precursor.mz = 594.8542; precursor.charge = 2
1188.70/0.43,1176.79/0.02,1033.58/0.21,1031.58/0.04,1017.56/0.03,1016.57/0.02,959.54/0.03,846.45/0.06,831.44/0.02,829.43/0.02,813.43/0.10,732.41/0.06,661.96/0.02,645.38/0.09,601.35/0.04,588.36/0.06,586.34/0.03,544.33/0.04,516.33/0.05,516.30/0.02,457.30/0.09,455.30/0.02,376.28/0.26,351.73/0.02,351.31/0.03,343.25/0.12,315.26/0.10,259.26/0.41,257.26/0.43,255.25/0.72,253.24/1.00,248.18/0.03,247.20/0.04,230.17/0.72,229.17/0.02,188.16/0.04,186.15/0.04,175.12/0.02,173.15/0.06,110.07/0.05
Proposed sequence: (+229.16)-LNSGPDK(+229.16)
Estimated confidence: very strong
PTMs: a TMT 6/10/11-plex tag on the N-terminus and a TMT 6/10/11-plex tag on K7
Calculated mass: 1187.6916 Da
Mass error: +1.9 ppm
Share of listed intensity explained: 40%
Bonds covered: 5 of 6
Protein match: ATP synthase subunit gamma, mitochondrial (KIW84_040333, A0A9D4X9X4)
Organism: Pisum sativum
Neutral mass: 1187.694 Da
Marked peaks: 376.28 (y1), 588.36 (y3), 645.38 (y4), 732.41 (y5), 846.45 (y6), 343.25 (b1), 457.30 (b2), 544.33 (b3), 601.35 (b4), 813.43 (b6), 829.43 (y6-NH3), 315.26 (a1), 516.33 (a3), 586.34 (parent-NH3++), 1188.70 (parent), 230.17 (cleaved tag)

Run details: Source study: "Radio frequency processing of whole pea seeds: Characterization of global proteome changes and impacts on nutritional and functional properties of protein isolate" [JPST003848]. The sample was sourced from Lathyrus oleraceus subsp. oleraceus. Sample conditions: material: seed protein isolate. The digest was prepared with trypsin. MS used: Q Exactive.